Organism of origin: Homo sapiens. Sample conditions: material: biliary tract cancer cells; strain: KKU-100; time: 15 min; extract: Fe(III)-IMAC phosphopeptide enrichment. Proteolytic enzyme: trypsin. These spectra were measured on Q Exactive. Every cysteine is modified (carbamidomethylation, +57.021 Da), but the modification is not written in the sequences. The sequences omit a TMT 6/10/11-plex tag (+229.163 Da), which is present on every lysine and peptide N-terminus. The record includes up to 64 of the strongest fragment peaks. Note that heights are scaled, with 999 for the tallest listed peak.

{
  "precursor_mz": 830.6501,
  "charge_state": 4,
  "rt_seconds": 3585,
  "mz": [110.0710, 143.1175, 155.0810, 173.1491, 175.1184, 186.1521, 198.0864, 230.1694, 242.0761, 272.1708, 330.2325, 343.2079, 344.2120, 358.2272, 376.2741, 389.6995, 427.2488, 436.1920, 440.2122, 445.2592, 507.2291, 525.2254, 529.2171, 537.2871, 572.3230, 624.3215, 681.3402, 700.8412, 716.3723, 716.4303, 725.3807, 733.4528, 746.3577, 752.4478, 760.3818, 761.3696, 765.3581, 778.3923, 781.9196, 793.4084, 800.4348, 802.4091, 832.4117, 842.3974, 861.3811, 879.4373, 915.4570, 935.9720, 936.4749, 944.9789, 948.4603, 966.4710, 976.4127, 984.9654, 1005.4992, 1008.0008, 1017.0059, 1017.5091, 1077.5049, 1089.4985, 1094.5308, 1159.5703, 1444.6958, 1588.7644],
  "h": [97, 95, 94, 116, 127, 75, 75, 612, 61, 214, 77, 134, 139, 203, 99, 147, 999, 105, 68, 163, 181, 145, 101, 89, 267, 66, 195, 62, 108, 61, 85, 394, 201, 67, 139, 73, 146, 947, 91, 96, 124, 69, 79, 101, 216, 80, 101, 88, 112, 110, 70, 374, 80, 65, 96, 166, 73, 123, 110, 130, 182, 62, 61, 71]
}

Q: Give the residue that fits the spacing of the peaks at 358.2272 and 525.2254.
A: Measured gap 166.9982 versus residue mass 166.9984: a match to serine (S) with phosphorylation.

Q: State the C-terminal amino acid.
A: Arginine, R.

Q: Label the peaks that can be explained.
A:
175.1184,y1
272.1708,y2
343.2079,y3
537.2871,y5
624.3215,y6
681.3402,y7
778.3923,y8
389.6995,y8++
879.4373,y9
966.4710,y10
1094.5308,y11
1089.4985,y22++
358.2272,b1
525.2254,b2
832.4117,b5
700.8412,b10++
765.3581,b11++
842.3974,b13++
984.9654,b16++
760.3818,y8-H2O
761.3696,y8-NH3
948.4603,y10-H2O
1077.5049,y11-NH3
427.2488,b2-H3PO4
716.3723,b11-H3PO4++
793.4084,b13-H3PO4++
935.9720,b16-H3PO4++
1008.0008,b18-H3PO4++
330.2325,a1
155.0810,int. PG
436.1920,int. PGSGH
440.2122,int. PGLGD
507.2291,int. PGSGHA
110.0710,imm(H)
230.1694,tag ion
936.4749,b16-H3PO4++ iso1

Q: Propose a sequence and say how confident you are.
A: QS(+79.97)PPLPGREEEPGLGDSGIQSTPGSGHAPR, 99%

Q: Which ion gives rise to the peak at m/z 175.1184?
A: m/z 175.1184 = y1; the last residue (R), charge 1+.

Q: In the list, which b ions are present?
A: b1, b2, b5, b10, b11, b13 and b16.